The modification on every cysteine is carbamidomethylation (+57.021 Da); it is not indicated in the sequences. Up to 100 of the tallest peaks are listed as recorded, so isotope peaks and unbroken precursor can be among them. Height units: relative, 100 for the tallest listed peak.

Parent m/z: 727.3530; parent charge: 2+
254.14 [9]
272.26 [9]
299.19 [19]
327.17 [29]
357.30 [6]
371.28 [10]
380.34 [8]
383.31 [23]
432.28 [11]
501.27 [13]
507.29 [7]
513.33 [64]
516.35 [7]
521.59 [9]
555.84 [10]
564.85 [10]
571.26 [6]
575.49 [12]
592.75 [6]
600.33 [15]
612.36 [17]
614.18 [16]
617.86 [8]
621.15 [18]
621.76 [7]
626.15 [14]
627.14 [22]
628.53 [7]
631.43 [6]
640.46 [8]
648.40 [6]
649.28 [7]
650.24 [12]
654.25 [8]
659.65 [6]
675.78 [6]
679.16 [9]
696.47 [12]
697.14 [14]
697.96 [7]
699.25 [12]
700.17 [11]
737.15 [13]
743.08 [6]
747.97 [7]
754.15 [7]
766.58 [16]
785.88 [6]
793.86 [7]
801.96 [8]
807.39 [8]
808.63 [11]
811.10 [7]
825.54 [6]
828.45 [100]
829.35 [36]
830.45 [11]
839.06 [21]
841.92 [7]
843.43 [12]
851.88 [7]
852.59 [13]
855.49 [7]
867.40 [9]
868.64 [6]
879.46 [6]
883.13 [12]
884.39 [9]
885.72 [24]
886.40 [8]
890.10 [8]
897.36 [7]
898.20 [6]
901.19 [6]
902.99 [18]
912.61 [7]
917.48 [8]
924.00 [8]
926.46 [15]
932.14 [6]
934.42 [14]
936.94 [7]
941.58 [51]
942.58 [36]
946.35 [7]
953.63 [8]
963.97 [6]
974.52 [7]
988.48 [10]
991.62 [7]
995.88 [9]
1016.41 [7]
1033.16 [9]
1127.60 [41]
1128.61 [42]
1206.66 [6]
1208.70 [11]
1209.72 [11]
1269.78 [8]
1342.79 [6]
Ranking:
  (fo)-NAIWIDCGIHAR 0.85
Mods: formylation on the N-terminus | Calculated monoisotopic mass: 1452.6932 Da | Intensity explained: 34% | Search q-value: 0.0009 | Neutral mass: 1452.691 Da | Stretches of unproven order: N1-A2, C7-I9, A11-R12
Matched peaks: 299.19 [a3+] | 327.17 [b3+] | 357.30 [y6++] | 383.31 [y3+] | 513.33 [b4+] | 621.15 [y10++] | 828.45 [y7+] | 829.35 [y7+ isotope] | 884.39 [b7-NH3+] | 941.58 [y8+] | 942.58 [y8+ isotope] | 1127.60 [y9+] | 1208.70 [b10+]

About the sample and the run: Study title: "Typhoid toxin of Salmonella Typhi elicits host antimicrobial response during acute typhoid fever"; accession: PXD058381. Sample: Homo sapiens. Conditions of this sample: material: blood plasma, immunodepleted of 14 abundant proteins. The protease used was trypsin. Spectra were recorded on LTQ Orbitrap Elite using CID fragmentation. The fragment scans are low resolution (about ±0.5 m/z).